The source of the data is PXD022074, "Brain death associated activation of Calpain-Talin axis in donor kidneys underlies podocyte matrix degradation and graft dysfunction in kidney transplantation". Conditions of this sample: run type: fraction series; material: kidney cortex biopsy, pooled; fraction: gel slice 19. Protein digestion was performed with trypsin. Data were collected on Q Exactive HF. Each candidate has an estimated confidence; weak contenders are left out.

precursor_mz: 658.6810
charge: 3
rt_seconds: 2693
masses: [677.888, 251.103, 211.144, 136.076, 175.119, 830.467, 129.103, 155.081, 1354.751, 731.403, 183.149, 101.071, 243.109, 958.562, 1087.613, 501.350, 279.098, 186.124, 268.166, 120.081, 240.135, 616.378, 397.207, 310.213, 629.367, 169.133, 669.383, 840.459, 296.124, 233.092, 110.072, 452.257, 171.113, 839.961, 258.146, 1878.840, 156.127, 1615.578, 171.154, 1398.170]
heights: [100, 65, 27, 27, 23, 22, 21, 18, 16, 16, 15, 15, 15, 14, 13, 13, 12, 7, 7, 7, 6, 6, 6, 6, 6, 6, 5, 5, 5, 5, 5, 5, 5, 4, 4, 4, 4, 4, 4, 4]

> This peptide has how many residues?
The peptide has 17 residues.

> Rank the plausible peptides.
DYQNVPGIEKVDDVVKR
Est. probability: 99%

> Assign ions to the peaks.
Q immonium: 101.071
Y immonium: 136.076
internal-PG: 155.081
internal-GI: 171.113
y1: 175.119
internal-EK-H2O: 240.135
internal-QN: 243.109
a2: 251.103
internal-EK: 258.146
internal-PGI: 268.166
b2: 279.098
internal-PGIE: 397.207
y4: 501.350
y5: 616.378
y11 2+: 629.367
y12 2+: 677.888
y6: 731.403
y7: 830.467
y15-NH3 2+: 839.961
y15-NH3 2+ iso1: 840.459
y8: 958.562
y9: 1087.613

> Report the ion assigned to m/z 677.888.
The peak at m/z 677.888 comes from y12 2+, that is, the last 12 residues (PGIEKVDDVVKR), charge 2+.

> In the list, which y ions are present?
y1, y4, y5, y6, y7, y8, y9, y11 and y12.